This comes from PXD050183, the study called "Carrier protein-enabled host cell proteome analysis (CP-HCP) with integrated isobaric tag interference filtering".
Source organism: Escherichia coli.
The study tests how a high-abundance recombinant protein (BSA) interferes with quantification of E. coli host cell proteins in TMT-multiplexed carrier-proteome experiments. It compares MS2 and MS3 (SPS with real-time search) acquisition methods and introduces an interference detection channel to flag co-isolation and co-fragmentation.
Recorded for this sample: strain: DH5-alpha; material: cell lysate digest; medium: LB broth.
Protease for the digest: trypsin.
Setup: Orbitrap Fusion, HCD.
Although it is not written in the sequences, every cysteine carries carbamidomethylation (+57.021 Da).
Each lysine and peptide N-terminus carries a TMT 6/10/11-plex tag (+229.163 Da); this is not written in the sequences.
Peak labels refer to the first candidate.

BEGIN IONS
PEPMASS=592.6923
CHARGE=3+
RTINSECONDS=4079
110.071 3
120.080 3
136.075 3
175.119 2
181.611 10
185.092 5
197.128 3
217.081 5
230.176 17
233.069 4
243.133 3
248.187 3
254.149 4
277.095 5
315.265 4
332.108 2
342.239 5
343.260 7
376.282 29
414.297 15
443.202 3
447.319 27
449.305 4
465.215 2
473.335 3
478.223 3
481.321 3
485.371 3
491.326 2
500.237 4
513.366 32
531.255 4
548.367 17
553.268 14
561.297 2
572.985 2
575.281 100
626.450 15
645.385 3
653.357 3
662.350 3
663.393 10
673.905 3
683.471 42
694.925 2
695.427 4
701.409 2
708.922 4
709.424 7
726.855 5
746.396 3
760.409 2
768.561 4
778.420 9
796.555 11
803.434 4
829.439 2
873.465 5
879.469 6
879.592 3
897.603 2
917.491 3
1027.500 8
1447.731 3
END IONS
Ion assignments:
  315.265 a1
  343.260 b1
  376.282 y1
  414.297 b2
  447.319 y2
  485.371 a3
  513.366 b3
  548.367 y3
  626.450 b4
  645.385 y4-H2O
  663.393 y4
  683.471 b5
  760.409 y5-H2O
  768.561 a6
  778.420 y5
  796.555 b6
  879.469 y6
  879.592 b7-H2O
  897.603 b7
Possible sequences: {"IAVIGLTTDDTAK": "99%"}
Mods: only the fixed ones
Formula: C73[13C]8H140N16[15N]2O25
Theoretical neutral mass: 1775.0446 Da
Precursor error: +5.9 ppm
Matched intensity: 45%
Bonds covered: 12 of 12
Observed mass: 1775.055 Da
Order taken from the database: none